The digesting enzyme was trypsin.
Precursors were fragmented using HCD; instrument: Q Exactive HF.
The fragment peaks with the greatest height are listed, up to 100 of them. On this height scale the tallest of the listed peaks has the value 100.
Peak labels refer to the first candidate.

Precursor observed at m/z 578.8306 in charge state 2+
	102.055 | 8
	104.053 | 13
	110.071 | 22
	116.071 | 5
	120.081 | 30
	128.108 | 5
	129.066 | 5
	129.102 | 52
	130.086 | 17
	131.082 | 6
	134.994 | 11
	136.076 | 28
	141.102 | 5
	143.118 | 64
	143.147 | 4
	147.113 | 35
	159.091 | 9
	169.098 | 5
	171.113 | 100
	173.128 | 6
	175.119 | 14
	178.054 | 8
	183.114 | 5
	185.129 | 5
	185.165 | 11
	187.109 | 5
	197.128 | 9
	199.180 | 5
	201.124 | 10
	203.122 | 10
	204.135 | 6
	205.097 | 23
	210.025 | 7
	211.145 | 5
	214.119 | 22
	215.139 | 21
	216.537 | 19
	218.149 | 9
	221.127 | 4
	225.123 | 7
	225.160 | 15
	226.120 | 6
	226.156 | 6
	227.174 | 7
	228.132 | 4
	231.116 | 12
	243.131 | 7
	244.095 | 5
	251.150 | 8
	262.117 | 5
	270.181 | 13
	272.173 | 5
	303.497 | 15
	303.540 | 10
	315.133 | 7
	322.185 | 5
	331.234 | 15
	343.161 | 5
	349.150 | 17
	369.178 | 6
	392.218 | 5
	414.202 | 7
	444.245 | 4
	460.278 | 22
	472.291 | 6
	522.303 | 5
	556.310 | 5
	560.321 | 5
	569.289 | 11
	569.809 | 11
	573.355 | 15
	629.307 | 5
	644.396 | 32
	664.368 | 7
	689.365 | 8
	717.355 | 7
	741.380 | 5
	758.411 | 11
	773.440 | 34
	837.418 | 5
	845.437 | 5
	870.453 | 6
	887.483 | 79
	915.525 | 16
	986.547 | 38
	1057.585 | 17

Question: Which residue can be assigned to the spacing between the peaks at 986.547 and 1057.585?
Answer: The residue mass of alanine (A) is 71.037, which matches the gap of 71.038.

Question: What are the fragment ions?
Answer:
* 147.113 = y1
* 218.149 = y2
* 331.234 = y3
* 460.278 = y4
* 573.355 = y5
* 644.396 = y6
* 773.440 = y7
* 887.483 = y8
* 444.245 = y8^2+
* 986.547 = y9
* 1057.585 = y10
* 171.113 = b2
* 270.181 = b3
* 129.102 = y1-H2O
* 130.086 = y1-NH3
* 201.124 = y2-NH3
* 870.453 = y8-NH3
* 143.118 = a2
* 185.129 = AI internal
* 214.119 = VN internal
* 343.161 = VNE internal
* 102.055 = immonium E

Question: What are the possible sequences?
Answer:
  VAVNEAIELAK, 0.99

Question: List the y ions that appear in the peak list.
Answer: y1, y2, y3, y4, y5, y6, y7, y8, y9 and y10.

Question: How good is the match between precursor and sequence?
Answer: Using the theoretical m/z of 578.8322, one obtains an error of -2.8 ppm.

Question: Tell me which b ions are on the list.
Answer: b2 and b3.

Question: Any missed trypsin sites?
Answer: None present.